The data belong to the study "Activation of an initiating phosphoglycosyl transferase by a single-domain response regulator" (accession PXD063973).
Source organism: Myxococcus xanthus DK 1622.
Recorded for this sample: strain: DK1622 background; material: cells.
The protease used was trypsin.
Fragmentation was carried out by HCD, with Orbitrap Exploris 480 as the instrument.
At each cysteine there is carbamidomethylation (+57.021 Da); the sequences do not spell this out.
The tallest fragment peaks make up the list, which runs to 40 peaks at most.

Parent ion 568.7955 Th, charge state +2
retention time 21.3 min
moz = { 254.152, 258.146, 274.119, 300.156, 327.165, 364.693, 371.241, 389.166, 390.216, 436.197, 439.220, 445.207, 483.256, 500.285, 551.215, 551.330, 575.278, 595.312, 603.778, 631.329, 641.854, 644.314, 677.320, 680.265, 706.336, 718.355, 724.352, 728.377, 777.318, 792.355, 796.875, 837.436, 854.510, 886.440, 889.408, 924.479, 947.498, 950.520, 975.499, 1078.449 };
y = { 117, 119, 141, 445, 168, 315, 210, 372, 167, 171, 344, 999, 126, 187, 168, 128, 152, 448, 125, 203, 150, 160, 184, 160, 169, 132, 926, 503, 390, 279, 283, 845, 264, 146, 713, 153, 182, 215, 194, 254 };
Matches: {"ADIIEGVYEK": "confident"}
Modified residues: none | Monoisotopic mass: 1135.5761 Da | Matched intensity: 31% | Bonds covered: 5 of 9 | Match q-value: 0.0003 | Source protein: Integration host factor subunit alpha (ihfA, Q1D6D8) | Position in protein: 4-13 | Organism: Myxococcus xanthus | Observed mass: 1135.576 Da
Fragment ions: 439.220 [y3 +YEK] | 595.312 [y5 +GV] | 724.352 [y6 +E] | 837.436 [y7 +I] | 950.520 [y8 +I] | 300.156 [b3 +ADI] | 258.146 [y2-H2O] | 706.336 [y6-H2O]